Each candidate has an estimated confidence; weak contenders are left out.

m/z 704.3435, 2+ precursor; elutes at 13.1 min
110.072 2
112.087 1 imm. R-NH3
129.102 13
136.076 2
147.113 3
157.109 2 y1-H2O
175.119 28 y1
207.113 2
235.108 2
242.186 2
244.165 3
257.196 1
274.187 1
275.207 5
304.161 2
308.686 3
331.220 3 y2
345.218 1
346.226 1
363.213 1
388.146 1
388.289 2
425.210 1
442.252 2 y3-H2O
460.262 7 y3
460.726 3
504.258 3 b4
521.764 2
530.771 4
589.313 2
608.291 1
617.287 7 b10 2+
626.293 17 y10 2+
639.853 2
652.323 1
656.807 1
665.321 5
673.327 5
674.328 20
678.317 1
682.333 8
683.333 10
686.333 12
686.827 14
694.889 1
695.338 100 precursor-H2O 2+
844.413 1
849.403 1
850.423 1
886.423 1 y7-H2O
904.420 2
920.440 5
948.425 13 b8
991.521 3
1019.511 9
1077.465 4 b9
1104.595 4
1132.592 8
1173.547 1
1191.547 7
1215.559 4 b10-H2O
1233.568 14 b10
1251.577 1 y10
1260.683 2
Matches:
1. RAFETPMDERR: 0.98
Mods: none
Formula: C58H94N20O19S
Calculated monoisotopic mass: 1406.6725 Da
Explained intensity: 53%
Bond coverage: 5 of 10
Protein: Small ribosomal subunit protein bS21 (rpsU, B2UNE2)
Protein's organism: Akkermansia muciniphila
Neutral mass: 1406.672 Da
Likely interfering peptide: ARQQAMYAVIKK, 2+, precursor 703.90. Ions: y1 147.113, y2 275.207, y3 388.289, b7 849.403, b8 920.440, b9 1019.511, b10 1132.592, b11 1260.683

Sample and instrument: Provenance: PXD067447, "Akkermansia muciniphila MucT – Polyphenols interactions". The sample originates from Akkermansia muciniphila ATCC BAA-835. Experimental condition: strain: MucT (ATCC BAA-835); material: cells; medium: basal medium; treatment: vehicle control; time: 12 h. Digested with trypsin. Peptides were fragmented with HCD and the spectra were recorded on Orbitrap Exploris 480.